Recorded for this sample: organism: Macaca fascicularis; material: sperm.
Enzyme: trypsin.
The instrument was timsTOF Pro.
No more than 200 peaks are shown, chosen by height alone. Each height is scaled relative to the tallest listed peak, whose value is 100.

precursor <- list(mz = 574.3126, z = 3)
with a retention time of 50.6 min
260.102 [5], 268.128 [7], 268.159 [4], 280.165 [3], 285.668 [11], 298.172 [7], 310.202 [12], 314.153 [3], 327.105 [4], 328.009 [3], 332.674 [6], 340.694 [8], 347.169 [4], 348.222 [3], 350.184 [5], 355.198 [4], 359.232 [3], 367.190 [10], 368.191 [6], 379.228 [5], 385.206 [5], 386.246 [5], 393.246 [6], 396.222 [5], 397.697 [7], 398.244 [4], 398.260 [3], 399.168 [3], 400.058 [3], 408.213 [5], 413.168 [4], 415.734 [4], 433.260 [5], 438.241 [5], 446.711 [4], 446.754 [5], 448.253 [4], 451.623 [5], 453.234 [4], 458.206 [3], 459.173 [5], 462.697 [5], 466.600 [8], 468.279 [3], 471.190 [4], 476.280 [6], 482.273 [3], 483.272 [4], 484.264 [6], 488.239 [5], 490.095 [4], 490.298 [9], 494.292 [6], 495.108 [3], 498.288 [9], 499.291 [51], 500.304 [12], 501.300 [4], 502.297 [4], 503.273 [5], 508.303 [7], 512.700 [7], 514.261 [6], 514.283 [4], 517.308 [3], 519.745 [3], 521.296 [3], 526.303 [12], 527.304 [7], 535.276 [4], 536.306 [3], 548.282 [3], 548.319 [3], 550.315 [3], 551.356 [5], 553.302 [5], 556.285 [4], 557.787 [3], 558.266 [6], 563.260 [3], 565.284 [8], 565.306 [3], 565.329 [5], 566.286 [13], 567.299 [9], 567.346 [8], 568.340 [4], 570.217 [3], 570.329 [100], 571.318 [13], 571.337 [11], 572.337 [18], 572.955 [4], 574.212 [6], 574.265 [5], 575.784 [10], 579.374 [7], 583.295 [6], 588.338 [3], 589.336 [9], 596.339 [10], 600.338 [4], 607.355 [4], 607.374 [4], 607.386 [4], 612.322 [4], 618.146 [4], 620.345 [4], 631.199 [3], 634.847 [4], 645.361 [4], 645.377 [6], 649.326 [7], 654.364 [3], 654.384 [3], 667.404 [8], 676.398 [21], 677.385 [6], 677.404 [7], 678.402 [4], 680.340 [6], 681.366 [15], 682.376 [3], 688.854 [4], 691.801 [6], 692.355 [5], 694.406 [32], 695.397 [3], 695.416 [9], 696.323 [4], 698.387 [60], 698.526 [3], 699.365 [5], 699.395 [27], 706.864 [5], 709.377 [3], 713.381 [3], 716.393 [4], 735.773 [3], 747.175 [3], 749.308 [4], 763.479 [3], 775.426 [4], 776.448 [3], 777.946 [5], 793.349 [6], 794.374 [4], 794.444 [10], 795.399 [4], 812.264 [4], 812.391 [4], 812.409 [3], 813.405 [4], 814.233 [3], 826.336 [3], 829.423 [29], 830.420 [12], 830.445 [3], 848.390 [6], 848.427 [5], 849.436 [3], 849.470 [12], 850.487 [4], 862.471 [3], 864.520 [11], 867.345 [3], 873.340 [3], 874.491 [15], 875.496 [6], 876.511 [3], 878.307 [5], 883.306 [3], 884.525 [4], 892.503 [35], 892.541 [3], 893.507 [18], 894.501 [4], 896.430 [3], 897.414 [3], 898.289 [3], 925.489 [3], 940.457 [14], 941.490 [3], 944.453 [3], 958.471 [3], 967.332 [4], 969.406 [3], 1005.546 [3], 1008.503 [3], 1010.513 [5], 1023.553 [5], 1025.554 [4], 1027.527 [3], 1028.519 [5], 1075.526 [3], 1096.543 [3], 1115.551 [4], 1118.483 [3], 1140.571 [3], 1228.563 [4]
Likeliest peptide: VPLPSLSPTMQAGT[-18.0106]IAR [35%]
Observed mass: 1719.916 Da
Fragment ions: [(260.102, "MQ internal"), (285.668, "y6^2+"), (298.172, "LPS internal"), (340.694, "y7-H2O^2+"), (359.232, "y3"), (385.206, "PSLS internal"), (476.280, "b5-H2O"), (482.273, "y5-NH3"), (494.292, "b5"), (499.291, "y5"), (514.261, "y10^2+"), (553.302, "y6-NH3"), (557.787, "y11^2+"), (570.329, "y6"), (571.337, "y6 iso1"), (607.374, "b6"), (649.326, "y13-NH3^2+"), (676.398, "b7-H2O"), (677.404, "b7-H2O iso1"), (678.402, "b7-H2O iso2"), (681.366, "y7-NH3"), (694.406, "b7"), (695.416, "b7 iso1"), (698.387, "y7"), (699.395, "y7 iso1"), (812.391, "y8-NH3"), (829.423, "y8"), (830.420, "y8 iso1"), (874.491, "b9-H2O"), (875.496, "b9-H2O iso1"), (892.503, "b9"), (893.507, "b9 iso1"), (1023.553, "b10"), (1027.527, "y10"), (1096.543, "y11-H2O")]